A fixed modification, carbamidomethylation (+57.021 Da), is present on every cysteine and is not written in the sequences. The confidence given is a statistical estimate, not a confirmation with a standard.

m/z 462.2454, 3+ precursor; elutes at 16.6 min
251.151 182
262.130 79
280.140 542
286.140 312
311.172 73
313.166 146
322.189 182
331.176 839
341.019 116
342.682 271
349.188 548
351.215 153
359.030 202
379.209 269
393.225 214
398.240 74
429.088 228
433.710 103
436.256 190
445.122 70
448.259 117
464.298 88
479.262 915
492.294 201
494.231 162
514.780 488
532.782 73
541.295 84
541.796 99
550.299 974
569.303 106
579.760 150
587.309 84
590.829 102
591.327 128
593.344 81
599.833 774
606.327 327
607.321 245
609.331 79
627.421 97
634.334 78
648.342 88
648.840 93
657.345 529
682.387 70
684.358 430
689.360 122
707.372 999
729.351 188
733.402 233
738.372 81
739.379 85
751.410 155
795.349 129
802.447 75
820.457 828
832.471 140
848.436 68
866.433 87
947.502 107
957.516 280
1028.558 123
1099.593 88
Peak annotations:
  349.188 y2 +W(+15.99)K
  448.259 y3 +V
  606.327 y5 +GT
  707.372 y6 +T
  820.457 y7 +I
  957.516 y8 +H
  479.262 y8 2+
  1028.558 y9 +A
  514.780 y9 2+
  1099.593 y10 +A
  550.299 y10 2+
  599.833 y11 2+ +V
  657.345 y12 2+ +D
  286.140 b3 +ADV
  331.176 y2-H2O
  689.360 y6-H2O
  802.447 y7-H2O
  541.295 y10-H2O 2+
  590.829 y11-H2O 2+
  648.342 y12-H2O 2+
  648.840 y12-NH3 2+
  251.151 int HI
  280.140 int AAH
  322.189 int AHI
  379.209 int VAAH
  393.225 int AAHI
  541.796 y10-H2O 2+ M+1
  591.327 y11-H2O 2+ M+1
Match: ADVAAHITGTVW(+15.99)K
Confidence: 75%
Competing matches: none found
Measured neutral mass: 1383.714 Da

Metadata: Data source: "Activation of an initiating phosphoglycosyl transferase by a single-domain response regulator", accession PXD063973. Sampled organism(s): Myxococcus xanthus DK 1622. Sample conditions: strain: DK1622 background; material: cells. Peptides were generated by digestion with trypsin. The instrument in this experiment was Orbitrap Exploris 480; ions were fragmented by HCD.